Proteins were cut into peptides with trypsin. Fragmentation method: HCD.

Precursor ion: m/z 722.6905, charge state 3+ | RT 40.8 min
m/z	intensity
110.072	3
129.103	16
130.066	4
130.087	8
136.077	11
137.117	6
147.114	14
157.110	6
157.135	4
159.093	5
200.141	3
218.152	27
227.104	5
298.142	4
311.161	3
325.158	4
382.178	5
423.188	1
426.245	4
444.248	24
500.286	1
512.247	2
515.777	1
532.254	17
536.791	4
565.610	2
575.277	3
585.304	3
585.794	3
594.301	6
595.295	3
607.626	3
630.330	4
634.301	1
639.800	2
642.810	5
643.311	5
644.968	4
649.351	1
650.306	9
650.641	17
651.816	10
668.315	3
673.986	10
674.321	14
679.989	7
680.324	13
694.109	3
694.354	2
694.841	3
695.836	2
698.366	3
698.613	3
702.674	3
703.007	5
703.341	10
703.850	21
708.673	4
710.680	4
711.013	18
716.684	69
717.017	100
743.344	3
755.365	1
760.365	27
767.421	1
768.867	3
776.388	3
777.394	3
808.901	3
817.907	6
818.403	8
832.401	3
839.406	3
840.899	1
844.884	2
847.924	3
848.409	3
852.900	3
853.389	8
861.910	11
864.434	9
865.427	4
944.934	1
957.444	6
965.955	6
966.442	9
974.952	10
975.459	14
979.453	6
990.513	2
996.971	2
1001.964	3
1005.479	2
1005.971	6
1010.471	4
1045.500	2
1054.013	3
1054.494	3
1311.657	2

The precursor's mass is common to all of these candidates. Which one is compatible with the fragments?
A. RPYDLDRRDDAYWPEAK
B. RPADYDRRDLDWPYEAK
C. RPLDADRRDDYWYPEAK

A - RPYDLDRRDDAYWPEAK. Matched b and y ions by option: 18 for A, 5 for B and 7 for C.

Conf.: secure, 99%
Fragment matches: p-NH3^3+ at 717.02 | p-H2O^3+ at 716.68 | y2 at 218.15 | b6 at 760.37 | y4 at 444.25 | y11^2+ at 703.85 | b4 at 532.25 | y1-H2O at 129.10 | y1 at 147.11 | b15^2+ M+1 at 975.46 | Imm-Y at 136.08 | b13^2+ at 861.91 | b10^2+ at 651.82 | b15^2+ at 974.95 | b15-NH3^2+ at 966.44 | y7 at 864.43 | y13^2+ M+1 at 818.40 | y1-NH3 at 130.09 | b13-NH3^2+ at 853.39 | y8 at 979.45 | b15-H2O^2+ at 965.96 | y13^2+ at 817.91 | b9^2+ at 594.30 | b10-NH3^2+ at 643.31 | Imm-W at 159.09 | internal PE at 227.10 | b10-H2O^2+ at 642.81 | b8^2+ at 536.79 | y4-H2O at 426.25 | internal PEA at 298.14 | b16^2+ at 1010.47 | y5 at 630.33 | b13-H2O^2+ at 852.90 | b9-NH3^2+ at 585.79 | b16-NH3^2+ at 1001.96 | b9-H2O^2+ at 585.30 | y2-H2O at 200.14 | b12^2+ at 768.87 | y13-H2O^2+ at 808.90 | y11-H2O^2+ at 694.84 | b6-NH3 at 743.34 | y16-NH3^2+ at 996.97 | y16^2+ at 1005.48